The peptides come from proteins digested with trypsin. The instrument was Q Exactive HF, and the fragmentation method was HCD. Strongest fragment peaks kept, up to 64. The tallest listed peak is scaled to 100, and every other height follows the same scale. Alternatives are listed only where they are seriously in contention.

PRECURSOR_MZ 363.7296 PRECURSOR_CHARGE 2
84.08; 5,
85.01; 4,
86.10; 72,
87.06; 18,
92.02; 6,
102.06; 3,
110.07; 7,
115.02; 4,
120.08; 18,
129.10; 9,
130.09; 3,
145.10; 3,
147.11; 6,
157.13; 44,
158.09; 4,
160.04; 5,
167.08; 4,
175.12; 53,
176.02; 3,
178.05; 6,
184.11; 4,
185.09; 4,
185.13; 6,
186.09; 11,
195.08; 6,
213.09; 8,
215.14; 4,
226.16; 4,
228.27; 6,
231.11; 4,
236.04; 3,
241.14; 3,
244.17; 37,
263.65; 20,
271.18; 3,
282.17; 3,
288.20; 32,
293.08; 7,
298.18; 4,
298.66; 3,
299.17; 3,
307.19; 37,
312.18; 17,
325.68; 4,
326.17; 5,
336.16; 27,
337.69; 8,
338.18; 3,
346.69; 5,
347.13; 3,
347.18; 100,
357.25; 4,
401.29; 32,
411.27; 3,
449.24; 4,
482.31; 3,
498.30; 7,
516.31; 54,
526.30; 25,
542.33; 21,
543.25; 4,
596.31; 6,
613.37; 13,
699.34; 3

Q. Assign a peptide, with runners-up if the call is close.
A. AIANLPK [probable]

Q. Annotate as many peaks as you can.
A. 84.08 = imm K-NH3, 86.10 = imm L/I, 87.06 = imm N, 129.10 = y1-H2O, 130.09 = y1-NH3, 147.11 = y1, 157.13 = a2, 185.13 = b2, 226.16 = y2-H2O, 244.17 = y2, 299.17 = int(IAN), 357.25 = y3, 542.33 = y5

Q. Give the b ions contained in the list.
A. b2.

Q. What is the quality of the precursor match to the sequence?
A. Using the theoretical m/z of 363.7291, one obtains an error of +1.5 ppm.